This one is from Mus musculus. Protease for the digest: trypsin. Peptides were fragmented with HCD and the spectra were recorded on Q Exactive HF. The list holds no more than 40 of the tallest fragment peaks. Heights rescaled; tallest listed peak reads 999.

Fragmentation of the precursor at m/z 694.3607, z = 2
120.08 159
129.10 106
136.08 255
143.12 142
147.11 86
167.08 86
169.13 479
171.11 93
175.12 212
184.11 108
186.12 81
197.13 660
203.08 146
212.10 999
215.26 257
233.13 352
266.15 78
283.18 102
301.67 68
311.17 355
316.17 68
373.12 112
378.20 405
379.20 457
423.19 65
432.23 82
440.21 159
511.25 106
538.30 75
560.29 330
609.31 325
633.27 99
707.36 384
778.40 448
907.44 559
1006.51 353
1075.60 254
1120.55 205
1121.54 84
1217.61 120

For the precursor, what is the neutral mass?
Neutral mass = 2 × (m/z − 1.00728) = 1386.707 Da.

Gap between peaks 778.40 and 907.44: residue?
Gap 129.04: glutamate (E), residue mass 129.04.

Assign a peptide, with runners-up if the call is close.
VAPNVEAFGAAWR (firm, 99%)

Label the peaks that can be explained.
175.12: y1; 432.23: y3; 560.29: y5; 707.36: y6; 778.40: y7; 907.44: y8; 1006.51: y9; 1120.55: y10; 1217.61: y11; 609.31: y11(2+); 171.11: b2; 143.12: a2; 311.17: int PNV; 440.21: int PNVE; 511.25: int PNVEA; 120.08: imm F